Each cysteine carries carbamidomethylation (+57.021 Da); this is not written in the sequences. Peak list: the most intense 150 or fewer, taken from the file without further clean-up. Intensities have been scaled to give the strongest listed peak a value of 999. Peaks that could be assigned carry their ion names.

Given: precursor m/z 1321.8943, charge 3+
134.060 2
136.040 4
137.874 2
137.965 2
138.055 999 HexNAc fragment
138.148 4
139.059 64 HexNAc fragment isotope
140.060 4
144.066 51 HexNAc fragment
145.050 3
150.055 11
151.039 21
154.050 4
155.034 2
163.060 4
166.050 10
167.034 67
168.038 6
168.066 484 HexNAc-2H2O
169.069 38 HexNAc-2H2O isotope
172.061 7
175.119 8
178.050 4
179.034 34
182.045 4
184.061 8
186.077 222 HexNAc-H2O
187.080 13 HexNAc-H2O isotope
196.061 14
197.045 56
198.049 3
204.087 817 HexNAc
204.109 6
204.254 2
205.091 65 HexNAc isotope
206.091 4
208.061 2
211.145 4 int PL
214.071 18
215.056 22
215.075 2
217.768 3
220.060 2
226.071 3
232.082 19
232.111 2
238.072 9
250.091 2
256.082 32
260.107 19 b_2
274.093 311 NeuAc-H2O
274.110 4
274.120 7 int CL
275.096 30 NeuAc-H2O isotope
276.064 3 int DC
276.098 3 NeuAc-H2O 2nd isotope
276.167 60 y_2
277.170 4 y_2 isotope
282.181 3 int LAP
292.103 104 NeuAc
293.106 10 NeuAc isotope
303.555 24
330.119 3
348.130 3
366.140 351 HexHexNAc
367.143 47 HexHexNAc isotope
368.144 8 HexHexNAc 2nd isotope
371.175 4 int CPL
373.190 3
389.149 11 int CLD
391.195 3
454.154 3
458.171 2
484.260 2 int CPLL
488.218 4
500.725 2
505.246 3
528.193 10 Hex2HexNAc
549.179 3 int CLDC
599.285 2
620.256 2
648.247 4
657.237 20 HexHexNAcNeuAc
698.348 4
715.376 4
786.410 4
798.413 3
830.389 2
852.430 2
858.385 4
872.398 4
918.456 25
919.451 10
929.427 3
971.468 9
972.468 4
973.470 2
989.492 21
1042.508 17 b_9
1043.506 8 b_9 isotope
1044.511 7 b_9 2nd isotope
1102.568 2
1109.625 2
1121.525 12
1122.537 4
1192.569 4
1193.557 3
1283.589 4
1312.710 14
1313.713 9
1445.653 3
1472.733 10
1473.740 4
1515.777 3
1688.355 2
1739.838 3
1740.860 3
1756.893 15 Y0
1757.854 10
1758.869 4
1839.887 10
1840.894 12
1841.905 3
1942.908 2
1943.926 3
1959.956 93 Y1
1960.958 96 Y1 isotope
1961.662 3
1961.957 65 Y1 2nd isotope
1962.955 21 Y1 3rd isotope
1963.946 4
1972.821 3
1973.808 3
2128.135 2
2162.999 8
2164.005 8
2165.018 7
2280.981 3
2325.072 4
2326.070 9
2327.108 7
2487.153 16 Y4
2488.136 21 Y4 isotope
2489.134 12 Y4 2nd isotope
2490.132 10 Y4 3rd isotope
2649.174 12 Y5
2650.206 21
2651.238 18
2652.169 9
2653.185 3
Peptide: VCLDCPLLAPLN[+2204.7724]DTR via the M+2 peak, fairly high
Modified residues: an N-glycan of composition HexNAc4Hex5NeuAc2 on N12 | Elemental formula: C158H261N27O85S2 | Intensity explained: 84% | Taxon: Equus caballus | Order not shown by the fragments: V1-C2, L3-A9, P10-D13, T14-R15

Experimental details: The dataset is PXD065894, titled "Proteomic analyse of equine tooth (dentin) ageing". Species: Equus caballus. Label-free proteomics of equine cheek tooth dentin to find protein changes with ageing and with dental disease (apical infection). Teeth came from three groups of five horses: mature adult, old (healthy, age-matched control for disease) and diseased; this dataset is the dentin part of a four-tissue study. Experimental condition: material: dentin. The proteins were cleaved with trypsin. Instrument | Q Exactive HF.